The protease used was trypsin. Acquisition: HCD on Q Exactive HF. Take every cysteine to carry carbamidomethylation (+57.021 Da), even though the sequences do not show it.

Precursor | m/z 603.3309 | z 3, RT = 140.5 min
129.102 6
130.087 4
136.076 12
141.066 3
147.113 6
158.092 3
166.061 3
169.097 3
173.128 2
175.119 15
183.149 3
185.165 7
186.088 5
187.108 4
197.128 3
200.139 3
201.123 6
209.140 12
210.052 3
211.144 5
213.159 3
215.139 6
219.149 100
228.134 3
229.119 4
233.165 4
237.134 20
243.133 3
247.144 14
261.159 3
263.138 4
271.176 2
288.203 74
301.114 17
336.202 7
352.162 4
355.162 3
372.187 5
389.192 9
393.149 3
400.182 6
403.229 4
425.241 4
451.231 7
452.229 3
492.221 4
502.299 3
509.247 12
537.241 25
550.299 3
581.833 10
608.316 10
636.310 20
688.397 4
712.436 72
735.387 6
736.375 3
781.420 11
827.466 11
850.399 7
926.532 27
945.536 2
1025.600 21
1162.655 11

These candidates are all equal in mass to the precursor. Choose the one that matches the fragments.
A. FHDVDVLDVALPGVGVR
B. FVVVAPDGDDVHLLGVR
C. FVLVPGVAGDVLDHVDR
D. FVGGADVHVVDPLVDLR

Selected: D, FVGGADVHVVDPLVDLR. b and y ions with a match: 1 for A, 3 for B, 4 for C and 12 for D.

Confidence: near certain, 99%
Peak identities:
158.092  y1-NH3
175.119  y1
183.149  internal-PL-CO
185.165  internal-LV-CO
186.088  internal-GGA
201.123  internal-DL-CO
209.140  internal-VH-CO
211.144  internal-PL
213.159  internal-LV
219.149  a2
229.119  internal-DL
237.134  internal-VH
247.144  b2
271.176  y2-NH3
288.203  y2
301.114  internal-GGAD
336.202  internal-VHV
352.162  internal-DVH
403.229  y3
425.241  internal-VDPL
451.231  internal-DVHV
502.299  y4
581.833  y10++
712.436  y6
781.420  y15++
827.466  y7
926.532  y8
1025.600  y9
1162.655  y10